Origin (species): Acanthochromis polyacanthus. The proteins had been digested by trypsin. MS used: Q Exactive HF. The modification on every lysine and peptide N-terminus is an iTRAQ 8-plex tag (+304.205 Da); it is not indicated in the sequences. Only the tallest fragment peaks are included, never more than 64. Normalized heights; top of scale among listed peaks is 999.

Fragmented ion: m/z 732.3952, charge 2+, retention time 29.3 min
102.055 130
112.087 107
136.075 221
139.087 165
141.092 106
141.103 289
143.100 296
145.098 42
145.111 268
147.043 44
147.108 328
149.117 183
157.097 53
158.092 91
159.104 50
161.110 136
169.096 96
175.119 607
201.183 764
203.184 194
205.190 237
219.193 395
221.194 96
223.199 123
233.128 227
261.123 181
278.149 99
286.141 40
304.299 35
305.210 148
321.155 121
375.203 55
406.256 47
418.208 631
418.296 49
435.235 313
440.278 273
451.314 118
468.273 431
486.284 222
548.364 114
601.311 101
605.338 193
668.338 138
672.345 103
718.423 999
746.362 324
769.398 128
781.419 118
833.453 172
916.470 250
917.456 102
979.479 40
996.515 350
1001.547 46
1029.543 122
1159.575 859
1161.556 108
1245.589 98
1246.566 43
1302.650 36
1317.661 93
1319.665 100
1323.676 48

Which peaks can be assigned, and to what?
y6 = 718.423 | y3-NH3 = 418.208 | y1 = 175.119 | b1 = 468.273 | y8 = 996.515 | b3 = 746.362 | y3 = 435.235 | a1 = 440.278 | b5 = 916.470 | internal PY-CO = 233.128 | imm. Y = 136.075 | y5 = 605.338 | internal PY = 261.123 | y7 = 833.453 | intact tag = 305.210 | b6 = 1029.543 | y2-NH3 = 321.155 | imm. R-NH3 = 112.087 | y1-NH3 = 158.092 | internal DLG = 286.141 | y8-NH3 = 979.479

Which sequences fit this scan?
YYDLGLPYR
Reliability: 0.99

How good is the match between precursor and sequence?
m/z calculated: 732.3954. Resulting error: -0.3 ppm.